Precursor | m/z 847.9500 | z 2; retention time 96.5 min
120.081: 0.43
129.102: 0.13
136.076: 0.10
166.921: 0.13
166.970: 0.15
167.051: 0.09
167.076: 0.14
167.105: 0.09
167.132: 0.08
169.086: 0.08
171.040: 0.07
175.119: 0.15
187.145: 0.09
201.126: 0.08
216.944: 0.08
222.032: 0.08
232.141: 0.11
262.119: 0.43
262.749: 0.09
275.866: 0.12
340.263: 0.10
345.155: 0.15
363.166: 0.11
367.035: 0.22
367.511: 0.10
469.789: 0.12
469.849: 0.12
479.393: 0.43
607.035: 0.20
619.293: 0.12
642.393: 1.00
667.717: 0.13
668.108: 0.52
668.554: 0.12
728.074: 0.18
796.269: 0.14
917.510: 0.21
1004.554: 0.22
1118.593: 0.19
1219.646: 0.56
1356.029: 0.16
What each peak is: 120.081 = imm. F, 175.119 = y1, 201.126 = internal SL, 232.141 = y2, 262.119 = b2, 345.155 = b3-H2O, 363.166 = b3, 642.393 = y6, 1004.554 = y9, 1118.593 = y10, 1219.646 = y11
ID: FNTLTNSFQPSLLGR
Posterior probability: 0.99
Chemical formula: C76H119N21O23 | Calculated mass: 1693.8788 Da | Precursor error: +3.9 ppm | Explained intensity: 44% | Bond coverage: 8 of 14 | Species: Homo sapiens | Measured neutral mass: 1693.885 Da

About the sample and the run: Derived from Homo sapiens. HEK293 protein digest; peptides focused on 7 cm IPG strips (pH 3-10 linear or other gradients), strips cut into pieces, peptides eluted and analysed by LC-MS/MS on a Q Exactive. Sample conditions: run type: fraction series; strain: HEK293; material: cells; dose: 25 µg peptide; fraction: 06. Fragmented by HCD.